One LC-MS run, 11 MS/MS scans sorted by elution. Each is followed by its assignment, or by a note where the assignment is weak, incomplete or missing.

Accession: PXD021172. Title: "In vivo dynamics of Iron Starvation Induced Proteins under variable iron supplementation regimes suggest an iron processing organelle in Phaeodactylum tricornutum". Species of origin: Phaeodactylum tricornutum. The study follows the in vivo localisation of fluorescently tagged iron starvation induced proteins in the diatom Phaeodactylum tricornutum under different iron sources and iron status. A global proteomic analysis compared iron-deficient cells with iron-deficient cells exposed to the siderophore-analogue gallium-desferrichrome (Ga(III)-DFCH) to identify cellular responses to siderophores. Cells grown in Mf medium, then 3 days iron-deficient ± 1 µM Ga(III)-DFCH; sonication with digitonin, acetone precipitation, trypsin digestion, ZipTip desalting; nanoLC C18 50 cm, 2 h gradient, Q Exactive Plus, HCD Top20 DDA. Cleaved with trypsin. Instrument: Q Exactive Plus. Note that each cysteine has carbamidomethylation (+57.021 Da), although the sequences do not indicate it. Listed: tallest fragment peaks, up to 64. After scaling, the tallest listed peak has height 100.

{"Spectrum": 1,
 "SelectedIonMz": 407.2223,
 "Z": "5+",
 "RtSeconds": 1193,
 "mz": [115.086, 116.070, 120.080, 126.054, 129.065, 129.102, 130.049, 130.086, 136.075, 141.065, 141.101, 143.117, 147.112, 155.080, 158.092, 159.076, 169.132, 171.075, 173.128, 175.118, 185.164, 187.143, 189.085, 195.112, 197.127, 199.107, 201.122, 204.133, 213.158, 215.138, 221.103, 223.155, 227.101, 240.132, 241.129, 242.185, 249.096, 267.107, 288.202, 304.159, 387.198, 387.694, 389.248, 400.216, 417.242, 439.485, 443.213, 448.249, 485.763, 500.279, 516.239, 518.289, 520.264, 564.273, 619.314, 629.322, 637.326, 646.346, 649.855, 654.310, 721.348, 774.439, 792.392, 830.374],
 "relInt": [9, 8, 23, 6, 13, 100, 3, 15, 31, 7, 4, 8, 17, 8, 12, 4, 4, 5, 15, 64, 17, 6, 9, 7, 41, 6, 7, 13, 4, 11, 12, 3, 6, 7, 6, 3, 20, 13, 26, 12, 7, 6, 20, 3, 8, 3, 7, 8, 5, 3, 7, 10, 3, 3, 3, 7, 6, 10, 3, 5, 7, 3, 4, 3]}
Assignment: ELEHEKLEHIKQETIR, probability 90%
Explained peaks:
175.118: y1
288.202: y2
389.248: y3
158.092: y1-NH3
215.138: a2
518.289: y4
646.346: y5
629.322: y5-NH3
564.273: b9-H2O 2+
500.279: y4-H2O
774.439: y6

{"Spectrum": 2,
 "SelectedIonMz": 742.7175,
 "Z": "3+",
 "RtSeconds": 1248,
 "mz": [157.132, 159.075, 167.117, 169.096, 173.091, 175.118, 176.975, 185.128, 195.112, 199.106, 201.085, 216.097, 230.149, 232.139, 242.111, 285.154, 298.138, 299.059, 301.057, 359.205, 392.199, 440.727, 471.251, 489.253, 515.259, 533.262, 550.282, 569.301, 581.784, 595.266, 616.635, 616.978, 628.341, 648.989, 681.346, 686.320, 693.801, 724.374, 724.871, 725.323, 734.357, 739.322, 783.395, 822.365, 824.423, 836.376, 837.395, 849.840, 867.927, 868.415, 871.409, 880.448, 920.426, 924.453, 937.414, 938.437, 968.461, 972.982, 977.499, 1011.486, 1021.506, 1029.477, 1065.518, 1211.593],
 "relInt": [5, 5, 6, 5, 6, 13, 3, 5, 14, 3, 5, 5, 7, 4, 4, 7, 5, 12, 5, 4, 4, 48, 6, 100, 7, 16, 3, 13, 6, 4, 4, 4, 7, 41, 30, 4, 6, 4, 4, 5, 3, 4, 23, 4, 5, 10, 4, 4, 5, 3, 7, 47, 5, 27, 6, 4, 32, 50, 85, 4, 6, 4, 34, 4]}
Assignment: unassigned

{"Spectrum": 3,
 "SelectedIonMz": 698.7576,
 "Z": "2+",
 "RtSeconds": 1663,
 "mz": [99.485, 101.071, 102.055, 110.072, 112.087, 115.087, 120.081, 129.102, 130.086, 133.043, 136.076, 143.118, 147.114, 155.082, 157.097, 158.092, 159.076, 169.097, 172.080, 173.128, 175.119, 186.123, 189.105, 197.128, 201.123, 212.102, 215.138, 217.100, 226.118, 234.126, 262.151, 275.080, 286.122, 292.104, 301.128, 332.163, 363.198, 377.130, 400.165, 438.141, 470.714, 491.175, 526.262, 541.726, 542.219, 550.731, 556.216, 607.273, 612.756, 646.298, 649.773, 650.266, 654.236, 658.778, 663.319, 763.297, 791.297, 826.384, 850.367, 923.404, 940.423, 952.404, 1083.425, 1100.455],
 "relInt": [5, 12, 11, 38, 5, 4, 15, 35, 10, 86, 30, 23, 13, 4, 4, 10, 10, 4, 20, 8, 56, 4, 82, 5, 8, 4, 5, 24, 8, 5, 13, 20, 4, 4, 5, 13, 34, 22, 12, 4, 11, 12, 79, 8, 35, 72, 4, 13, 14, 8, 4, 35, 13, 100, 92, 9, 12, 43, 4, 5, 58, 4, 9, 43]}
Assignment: unidentified

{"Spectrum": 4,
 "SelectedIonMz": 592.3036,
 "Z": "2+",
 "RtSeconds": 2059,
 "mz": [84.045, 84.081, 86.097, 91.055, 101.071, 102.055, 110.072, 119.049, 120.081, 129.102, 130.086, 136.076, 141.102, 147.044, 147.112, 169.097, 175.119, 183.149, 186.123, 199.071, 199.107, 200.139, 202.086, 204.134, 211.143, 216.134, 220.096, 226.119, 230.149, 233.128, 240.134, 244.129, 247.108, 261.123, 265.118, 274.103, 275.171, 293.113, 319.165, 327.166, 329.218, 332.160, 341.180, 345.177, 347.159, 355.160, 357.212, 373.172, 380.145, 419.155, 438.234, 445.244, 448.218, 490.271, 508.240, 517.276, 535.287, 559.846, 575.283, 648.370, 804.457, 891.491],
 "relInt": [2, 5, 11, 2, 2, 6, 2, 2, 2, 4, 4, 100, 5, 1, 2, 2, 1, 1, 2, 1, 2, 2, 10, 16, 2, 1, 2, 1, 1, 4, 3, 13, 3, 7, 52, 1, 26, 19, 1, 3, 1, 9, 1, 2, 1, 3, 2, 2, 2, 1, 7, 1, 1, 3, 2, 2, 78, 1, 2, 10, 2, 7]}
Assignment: unknown

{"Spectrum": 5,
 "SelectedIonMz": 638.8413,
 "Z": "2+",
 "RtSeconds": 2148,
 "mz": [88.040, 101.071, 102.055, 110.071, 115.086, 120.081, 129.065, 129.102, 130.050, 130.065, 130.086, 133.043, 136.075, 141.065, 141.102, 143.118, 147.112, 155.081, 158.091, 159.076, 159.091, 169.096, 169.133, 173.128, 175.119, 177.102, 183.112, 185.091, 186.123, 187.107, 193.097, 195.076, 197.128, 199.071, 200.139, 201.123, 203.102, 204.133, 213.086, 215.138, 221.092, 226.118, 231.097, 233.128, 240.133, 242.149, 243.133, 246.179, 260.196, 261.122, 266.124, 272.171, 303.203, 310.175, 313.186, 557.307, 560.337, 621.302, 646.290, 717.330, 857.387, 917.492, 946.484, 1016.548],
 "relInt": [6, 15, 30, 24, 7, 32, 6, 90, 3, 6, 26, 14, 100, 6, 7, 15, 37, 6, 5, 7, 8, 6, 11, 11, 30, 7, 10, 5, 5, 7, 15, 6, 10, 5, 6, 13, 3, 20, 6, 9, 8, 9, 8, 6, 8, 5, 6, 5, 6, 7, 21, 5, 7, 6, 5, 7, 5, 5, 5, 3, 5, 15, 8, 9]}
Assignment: no reliable match

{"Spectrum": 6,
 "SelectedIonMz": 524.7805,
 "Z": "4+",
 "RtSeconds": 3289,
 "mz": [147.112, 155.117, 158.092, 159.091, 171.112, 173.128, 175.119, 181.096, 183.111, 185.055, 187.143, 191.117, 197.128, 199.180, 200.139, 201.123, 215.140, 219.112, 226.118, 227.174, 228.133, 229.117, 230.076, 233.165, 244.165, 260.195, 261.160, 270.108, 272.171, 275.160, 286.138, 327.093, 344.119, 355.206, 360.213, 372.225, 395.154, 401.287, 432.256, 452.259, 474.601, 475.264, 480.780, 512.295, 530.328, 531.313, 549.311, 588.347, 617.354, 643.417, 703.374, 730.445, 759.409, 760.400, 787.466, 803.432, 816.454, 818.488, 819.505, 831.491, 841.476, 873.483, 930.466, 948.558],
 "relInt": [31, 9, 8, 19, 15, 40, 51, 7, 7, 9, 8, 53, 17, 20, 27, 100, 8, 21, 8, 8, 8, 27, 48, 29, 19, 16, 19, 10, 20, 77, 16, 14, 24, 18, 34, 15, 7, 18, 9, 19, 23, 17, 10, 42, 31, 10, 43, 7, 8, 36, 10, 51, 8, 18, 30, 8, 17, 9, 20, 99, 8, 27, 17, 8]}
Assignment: not identified
Part of the spectrum fits: AFTSLELLR (2+), giving y1 175.119, b2 219.112, y3 401.287, y4 530.328, y5 643.417, y6 730.445, y7 831.491

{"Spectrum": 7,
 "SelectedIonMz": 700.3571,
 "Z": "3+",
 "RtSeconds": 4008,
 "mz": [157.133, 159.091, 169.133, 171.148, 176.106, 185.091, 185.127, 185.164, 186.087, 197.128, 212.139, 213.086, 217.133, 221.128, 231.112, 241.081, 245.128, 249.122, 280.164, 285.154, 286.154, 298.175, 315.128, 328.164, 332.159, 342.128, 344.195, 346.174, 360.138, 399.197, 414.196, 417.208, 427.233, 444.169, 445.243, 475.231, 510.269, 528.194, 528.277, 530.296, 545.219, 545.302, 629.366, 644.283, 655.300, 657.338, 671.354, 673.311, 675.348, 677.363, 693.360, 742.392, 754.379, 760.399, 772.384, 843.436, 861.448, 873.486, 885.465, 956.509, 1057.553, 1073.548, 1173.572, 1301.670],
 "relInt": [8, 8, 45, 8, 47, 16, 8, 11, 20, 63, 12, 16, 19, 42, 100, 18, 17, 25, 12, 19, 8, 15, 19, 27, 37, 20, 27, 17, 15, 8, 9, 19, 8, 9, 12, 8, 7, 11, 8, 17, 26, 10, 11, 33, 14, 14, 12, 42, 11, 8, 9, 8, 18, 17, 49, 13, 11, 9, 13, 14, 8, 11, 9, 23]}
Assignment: not identified

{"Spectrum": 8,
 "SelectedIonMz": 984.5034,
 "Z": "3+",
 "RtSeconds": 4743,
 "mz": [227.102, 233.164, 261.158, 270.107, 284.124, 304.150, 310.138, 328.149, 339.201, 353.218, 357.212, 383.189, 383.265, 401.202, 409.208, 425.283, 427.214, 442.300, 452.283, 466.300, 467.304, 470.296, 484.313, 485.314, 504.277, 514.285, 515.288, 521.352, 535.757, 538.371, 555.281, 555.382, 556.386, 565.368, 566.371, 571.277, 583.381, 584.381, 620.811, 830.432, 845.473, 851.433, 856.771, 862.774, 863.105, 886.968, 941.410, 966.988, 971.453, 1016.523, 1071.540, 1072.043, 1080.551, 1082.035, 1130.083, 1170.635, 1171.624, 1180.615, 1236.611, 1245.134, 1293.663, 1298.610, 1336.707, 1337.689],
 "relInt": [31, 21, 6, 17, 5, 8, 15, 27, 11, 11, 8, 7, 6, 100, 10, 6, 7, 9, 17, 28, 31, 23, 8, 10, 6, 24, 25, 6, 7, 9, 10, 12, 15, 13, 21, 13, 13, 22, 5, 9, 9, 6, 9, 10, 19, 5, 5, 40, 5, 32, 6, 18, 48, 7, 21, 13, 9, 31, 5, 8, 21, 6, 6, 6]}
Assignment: not identified

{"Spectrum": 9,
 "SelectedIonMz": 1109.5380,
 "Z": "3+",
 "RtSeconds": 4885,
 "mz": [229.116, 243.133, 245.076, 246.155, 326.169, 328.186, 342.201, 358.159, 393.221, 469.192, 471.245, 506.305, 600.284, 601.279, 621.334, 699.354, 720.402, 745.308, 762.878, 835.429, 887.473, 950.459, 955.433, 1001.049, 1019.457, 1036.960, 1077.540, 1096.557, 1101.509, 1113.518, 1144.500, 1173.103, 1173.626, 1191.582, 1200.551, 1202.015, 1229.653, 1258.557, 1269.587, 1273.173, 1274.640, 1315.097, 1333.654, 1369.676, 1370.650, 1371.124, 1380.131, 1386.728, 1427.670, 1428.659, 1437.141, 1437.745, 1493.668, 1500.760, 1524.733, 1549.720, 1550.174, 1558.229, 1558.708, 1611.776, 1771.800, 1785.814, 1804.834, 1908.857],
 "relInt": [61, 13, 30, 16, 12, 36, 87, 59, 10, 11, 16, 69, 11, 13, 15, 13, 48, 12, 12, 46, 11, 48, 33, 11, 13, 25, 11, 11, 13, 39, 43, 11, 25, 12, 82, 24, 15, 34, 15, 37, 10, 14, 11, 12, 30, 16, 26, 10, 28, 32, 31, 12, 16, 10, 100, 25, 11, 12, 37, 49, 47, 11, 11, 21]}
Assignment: unidentified

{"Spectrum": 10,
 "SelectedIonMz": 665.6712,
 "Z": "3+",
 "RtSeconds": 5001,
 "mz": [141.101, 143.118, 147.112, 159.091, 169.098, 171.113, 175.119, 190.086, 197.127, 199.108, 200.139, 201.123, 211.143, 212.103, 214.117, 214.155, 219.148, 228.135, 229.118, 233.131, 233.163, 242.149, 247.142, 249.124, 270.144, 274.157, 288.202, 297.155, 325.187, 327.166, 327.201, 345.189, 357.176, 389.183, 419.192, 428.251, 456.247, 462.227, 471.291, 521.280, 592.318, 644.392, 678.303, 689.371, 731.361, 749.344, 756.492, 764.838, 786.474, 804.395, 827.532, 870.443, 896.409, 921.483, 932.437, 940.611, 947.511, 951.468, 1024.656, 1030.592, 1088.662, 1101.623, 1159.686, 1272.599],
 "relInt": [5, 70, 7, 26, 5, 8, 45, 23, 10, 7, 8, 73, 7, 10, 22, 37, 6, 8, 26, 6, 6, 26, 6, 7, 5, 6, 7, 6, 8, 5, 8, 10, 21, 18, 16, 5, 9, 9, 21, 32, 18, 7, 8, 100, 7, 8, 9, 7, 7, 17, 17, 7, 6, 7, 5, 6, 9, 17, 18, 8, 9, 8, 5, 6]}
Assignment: unidentified

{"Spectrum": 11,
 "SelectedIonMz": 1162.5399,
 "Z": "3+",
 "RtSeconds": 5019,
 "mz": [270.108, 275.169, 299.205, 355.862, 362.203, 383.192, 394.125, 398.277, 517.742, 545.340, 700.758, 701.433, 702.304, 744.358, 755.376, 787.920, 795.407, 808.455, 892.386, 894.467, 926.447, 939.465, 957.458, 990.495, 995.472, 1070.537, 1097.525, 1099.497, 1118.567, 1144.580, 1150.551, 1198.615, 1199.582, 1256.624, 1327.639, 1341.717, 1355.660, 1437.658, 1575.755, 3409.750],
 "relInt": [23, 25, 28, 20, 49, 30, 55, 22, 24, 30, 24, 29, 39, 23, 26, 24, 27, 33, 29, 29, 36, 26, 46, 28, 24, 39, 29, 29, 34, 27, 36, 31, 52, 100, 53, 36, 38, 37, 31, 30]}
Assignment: no peptide assigned